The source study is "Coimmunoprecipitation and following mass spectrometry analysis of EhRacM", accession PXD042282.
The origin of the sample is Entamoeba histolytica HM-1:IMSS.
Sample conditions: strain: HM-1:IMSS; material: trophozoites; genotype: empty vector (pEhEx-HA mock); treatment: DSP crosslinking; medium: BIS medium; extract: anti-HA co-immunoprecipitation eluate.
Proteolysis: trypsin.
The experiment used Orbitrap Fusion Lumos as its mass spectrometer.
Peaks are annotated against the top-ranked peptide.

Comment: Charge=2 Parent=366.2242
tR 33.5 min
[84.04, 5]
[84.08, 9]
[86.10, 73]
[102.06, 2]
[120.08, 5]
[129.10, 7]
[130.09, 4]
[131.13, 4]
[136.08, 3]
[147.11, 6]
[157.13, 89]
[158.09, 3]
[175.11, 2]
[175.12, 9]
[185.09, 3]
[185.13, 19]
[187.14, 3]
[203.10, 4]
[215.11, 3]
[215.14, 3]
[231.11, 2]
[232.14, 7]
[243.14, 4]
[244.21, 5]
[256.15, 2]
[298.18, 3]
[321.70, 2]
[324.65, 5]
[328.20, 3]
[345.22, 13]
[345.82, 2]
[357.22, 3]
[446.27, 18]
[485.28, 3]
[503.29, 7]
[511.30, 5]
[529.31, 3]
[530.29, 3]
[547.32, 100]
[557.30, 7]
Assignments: 175.12 y1; 232.14 y2; 345.22 y3; 446.27 y4; 547.32 y5; 185.13 b2; 158.09 y1-NH3; 215.11 y2-NH3; 328.20 y3-NH3; 529.31 y5-H2O; 530.29 y5-NH3; 321.70 y6-H2O^2; 157.13 a2; 357.22 precursor-H2O^2; 175.11 internal TT-CO; 185.09 internal TT-H2O; 187.14 internal IT-CO; 203.10 internal TT; 215.14 internal IT; 86.10 Imm-L/I
Ranking:
1) AITTLGR	0.99
PTMs: none; Molecular formula: C31H58N10O10; Backbone bonds with an ion: 5 of 6; Neutral mass: 730.434 Da